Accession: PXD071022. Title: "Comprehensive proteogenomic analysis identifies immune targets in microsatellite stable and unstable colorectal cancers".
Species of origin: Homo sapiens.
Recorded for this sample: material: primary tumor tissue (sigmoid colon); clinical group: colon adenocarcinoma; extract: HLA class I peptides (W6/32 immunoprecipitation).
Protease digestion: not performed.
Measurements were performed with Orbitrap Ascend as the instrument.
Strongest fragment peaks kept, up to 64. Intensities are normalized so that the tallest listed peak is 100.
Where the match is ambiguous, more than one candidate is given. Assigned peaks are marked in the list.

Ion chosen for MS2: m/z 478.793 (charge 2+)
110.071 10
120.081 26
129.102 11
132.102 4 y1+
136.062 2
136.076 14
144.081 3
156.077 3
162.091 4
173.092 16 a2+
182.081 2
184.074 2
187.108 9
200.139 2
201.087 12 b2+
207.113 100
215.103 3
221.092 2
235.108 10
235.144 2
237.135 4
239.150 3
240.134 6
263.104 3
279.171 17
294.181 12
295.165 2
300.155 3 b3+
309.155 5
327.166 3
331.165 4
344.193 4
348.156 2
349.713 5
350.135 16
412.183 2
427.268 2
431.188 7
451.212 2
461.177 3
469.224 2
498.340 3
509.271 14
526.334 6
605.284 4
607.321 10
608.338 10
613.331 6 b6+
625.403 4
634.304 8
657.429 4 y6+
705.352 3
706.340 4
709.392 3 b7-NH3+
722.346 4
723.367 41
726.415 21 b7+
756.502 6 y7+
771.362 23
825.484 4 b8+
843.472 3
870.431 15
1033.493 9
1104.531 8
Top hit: AEVAKNLVL (0.90)
Modifications: none
Elemental formula: C43H77N11O13
Calculated monoisotopic mass: 955.5702 Da
Share of listed intensity explained: 14%
Source protein: Ubiquitin-like modifier-activating enzyme 7 (UBA7, P41226)